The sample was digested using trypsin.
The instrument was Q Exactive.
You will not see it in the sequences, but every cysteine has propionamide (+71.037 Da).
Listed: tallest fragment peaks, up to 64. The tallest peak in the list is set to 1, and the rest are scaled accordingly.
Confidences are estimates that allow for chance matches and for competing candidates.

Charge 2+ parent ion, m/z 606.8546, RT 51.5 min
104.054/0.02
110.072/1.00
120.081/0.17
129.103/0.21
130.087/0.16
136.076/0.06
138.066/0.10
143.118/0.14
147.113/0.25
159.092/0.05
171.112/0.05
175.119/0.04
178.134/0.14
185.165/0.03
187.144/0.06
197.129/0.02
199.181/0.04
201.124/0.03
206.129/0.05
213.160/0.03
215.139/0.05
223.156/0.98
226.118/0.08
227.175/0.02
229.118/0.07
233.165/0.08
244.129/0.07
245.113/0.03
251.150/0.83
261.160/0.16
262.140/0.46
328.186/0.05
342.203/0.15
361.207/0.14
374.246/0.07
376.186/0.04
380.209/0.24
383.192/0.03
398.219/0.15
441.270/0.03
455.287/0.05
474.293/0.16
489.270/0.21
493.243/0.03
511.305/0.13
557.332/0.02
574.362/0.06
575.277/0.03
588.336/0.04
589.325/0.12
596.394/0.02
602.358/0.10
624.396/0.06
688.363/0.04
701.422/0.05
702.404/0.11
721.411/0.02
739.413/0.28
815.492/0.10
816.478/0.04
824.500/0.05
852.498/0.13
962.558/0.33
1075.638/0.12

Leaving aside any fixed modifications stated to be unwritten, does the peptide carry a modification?
No, there is none to report.

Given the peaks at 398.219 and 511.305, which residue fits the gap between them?
The spacing of 113.086 matches leucine or isoleucine (L/I), whose residue mass is 113.084.

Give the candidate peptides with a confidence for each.
* HLFLLDLVDK | 99%

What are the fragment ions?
{"y1": 147.11, "y2": 262.14, "y3": 361.21, "y4": 474.29, "y5": 589.33, "y6": 702.40, "y7": 815.49, "y8": 962.56, "y9": 1075.64, "b2": 251.15, "b3": 398.22, "b4": 511.31, "b6": 739.41, "b7": 852.50, "y1-H2O": 129.10, "y1-NH3": 130.09, "y2-H2O": 244.13, "y2-NH3": 245.11, "b3-H2O": 380.21, "b6-H2O": 721.41, "a2": 223.16, "a7": 824.50, "int. LV-CO": 185.17, "int. LL-CO": 199.18, "int. LD-CO": 201.12, "int. LV": 213.16, "int. LL": 227.18, "int. LD": 229.12, "int. LF-CO": 233.17, "int. LF": 261.16, "int. DLV": 328.19, "int. LLD": 342.20, "int. LFL": 374.25, "int. LDLV": 441.27, "int. LLDL": 455.29, "int. FLLD": 489.27, "immonium H": 110.07, "immonium F": 120.08}

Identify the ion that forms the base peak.
m/z 110.072 is due to immonium H, that is, the immonium ion of histidine.

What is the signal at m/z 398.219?
m/z 398.219, ion b3, the first 3 residues (HLF), charge 1+.